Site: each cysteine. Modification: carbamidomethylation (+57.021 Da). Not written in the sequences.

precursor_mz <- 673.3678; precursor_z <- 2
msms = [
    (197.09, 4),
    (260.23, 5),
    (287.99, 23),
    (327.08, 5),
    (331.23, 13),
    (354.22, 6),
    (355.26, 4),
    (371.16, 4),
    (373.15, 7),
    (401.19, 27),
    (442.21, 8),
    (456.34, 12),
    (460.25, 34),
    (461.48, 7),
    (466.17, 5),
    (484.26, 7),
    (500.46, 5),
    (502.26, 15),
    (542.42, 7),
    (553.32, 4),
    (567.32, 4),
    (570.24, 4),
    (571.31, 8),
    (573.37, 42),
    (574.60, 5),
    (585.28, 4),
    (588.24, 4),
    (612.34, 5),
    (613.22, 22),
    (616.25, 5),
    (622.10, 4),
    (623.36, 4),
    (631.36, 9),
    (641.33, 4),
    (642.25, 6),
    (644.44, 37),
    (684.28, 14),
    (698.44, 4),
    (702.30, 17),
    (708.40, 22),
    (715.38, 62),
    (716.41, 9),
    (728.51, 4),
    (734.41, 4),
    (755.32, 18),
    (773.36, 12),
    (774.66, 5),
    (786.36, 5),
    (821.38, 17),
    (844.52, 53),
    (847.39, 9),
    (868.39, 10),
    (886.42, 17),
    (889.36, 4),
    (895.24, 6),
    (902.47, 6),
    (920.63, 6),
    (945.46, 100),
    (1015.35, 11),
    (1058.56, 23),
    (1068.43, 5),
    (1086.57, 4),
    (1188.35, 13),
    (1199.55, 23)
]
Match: SAEITEAAIEALK
Confidence: near certain
Molecular formula: C58H100N14O22
Error: +5.5 ppm
Share of listed intensity explained: 73%
Cleavages seen: 10 of 12
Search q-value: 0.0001
Stretches of unproven order: S1-E3
Peak assignments: 287.99 [b(3)] | 331.23 [y(3)] | 373.15 [a(4)] | 401.19 [b(4)] | 442.21 [y(4)-H2O] | 460.25 [y(4)] | 484.26 [b(5)-H2O] | 502.26 [b(5)] | 573.37 [y(5)] | 613.22 [b(6)-H2O] | 631.36 [b(6)] | 644.44 [y(6)] | 684.28 [b(7)-H2O] | 698.44 [y(7)-NH3] | 702.30 [b(7)] | 715.38 [y(7)] | 716.41 [y(7) iso1] | 755.32 [b(8)-H2O] | 773.36 [b(8)] | 844.52 [y(8)] | 868.39 [b(9)-H2O] | 886.42 [b(9)] | 945.46 [y(9)] | 1015.35 [b(10)] | 1058.56 [y(10)] | 1068.43 [b(11)-H2O] | 1086.57 [b(11)] | 1199.55 [b(12)]

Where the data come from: Organism(s): Leishmania donovani. Sample details: strain: HU3; material: promastigote cells; time: mid-logarithmic growth phase; medium: RPMI with 10% fetal bovine serum and hemin. The proteins were cleaved with trypsin. MS/MS acquired on LTQ Orbitrap Velos. Fragments were measured at unit resolution, so match them within 0.5 m/z.